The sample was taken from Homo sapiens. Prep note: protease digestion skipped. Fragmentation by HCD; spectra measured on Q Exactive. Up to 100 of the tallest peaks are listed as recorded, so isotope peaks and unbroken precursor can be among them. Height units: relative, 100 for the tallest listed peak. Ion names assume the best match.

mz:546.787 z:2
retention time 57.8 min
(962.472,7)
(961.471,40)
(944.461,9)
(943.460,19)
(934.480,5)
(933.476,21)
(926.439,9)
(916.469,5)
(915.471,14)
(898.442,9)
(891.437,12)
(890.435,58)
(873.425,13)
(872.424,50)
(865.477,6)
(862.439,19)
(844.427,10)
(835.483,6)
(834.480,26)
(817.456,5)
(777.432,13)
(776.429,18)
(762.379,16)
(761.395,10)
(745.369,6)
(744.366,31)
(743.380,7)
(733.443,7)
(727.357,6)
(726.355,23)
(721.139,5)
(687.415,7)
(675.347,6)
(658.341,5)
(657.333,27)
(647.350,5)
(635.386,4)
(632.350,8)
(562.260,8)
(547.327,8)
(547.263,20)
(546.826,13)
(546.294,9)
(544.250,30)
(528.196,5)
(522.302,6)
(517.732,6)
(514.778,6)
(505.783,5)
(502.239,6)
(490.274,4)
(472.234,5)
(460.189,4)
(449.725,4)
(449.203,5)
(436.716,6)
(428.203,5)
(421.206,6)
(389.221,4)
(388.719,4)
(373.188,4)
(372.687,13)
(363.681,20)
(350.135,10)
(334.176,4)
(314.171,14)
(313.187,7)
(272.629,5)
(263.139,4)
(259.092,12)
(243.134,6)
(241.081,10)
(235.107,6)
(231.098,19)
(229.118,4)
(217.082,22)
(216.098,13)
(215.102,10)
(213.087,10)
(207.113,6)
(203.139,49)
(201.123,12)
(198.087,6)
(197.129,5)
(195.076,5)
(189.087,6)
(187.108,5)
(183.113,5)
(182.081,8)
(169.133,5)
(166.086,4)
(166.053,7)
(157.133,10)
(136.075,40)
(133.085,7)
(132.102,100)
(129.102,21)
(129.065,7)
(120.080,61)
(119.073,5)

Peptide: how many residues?
9 residues long.

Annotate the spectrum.
imm(F) 120.080 | y1 132.102 | internal LS-H2O 183.113 | internal SQ-H2O 198.087 | internal LS 201.123 | y2 203.139 | internal SQ 216.098 | a2 231.098 | b2-H2O 241.081 | b2 259.092 | b4-H2O++ 272.629 | y3-H2O 313.187 | y3-NH3 314.171 | b6-H2O++ 372.687 | b6-H2O++ iso1 373.188 | b7-H2O++ 436.716 | b8-H2O++ 472.234 | b4-H2O 544.250 | b4 562.260 | a5 647.350 | b5-H2O 657.333 | b5-H2O iso1 658.341 | b5 675.347 | y6 687.415 | b6-H2O 744.366 | b6-H2O iso1 745.369 | b6 762.379 | y7-NH3 817.456 | y7 834.480 | y7 iso1 835.483 | a7 862.439 | b7-H2O 872.424 | b7-H2O iso1 873.425 | b7 890.435 | b7 iso1 891.437 | a8 933.476 | a8 iso1 934.480 | b8-H2O 943.460 | b8-H2O iso1 944.461 | b8 961.471 | b8 iso1 962.472

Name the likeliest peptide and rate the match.
EEFRLSQAL (confidence 99%)

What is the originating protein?
Zinc finger protein 142 (ZNF142, P52746), residues 260 to 268.

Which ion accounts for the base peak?
That's y1 at m/z 132.102, in other words the last residue (L), charge 1+.

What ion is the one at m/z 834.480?
The signal at m/z 834.480 is annotated y7: the last 7 residues (FRLSQAL), charge 1+.

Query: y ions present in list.
y1, y2, y6 and y7.